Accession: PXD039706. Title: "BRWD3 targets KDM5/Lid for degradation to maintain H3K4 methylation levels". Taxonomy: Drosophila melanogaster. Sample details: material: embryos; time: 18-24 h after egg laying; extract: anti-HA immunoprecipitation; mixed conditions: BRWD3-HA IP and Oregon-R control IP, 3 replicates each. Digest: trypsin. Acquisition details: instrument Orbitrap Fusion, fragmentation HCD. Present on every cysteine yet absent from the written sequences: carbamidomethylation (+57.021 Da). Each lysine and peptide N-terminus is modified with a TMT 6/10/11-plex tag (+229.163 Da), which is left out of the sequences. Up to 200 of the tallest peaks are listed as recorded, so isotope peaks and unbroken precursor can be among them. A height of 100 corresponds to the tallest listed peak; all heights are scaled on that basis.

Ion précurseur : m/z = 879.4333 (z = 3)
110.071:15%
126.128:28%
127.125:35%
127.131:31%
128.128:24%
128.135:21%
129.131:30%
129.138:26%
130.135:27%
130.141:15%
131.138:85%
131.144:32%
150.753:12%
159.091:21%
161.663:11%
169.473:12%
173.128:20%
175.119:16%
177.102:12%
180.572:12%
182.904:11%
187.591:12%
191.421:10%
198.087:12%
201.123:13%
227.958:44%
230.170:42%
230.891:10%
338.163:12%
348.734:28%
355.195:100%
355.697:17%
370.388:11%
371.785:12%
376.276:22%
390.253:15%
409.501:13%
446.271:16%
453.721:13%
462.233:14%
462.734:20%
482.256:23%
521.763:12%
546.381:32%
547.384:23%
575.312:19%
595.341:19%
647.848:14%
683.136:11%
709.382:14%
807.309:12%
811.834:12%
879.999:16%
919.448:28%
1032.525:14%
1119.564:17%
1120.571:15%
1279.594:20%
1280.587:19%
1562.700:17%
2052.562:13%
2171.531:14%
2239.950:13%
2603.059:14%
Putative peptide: DHLNMTTTTLCSINTEETIGR - very high, 99%
Elemental formula: C105[13C]4H183N30[15N]O40S2; Calculated mass: 2635.2785 Da; Mass error: -0.1 ppm; Share of listed intensity explained: 58%; Cleavages seen: 11 of 20; Observed mass: 2635.278 Da; Order taken from the database: D1-H2, M5-T7, T8-L10, N14-E16, T18-G20
Peak annotations: 110.07 (Imm-H), 126.13 (tag reporter), 127.13 (tag reporter), 127.13 (tag reporter), 128.13 (tag reporter), 128.14 (tag reporter), 129.13 (tag reporter), 129.14 (tag reporter), 130.14 (tag reporter), 130.14 (tag reporter), 131.14 (tag reporter), 131.14 (tag reporter), 175.12 (y_1+), 230.17 (intact tag), 355.20 (b_4++), 355.70 (b_4++ 13C), 446.27 (y_4+), 462.23 (b_6-H2O++), 482.26 (b_2+), 521.76 (b_7++), 575.31 (y_5+), 595.34 (b_3+), 709.38 (b_4+), 919.45 (y_8+), 1032.53 (y_9+), 1119.56 (y_10+), 1120.57 (y_10+ 13C), 1279.59 (y_11+), 1280.59 (y_11+ 13C)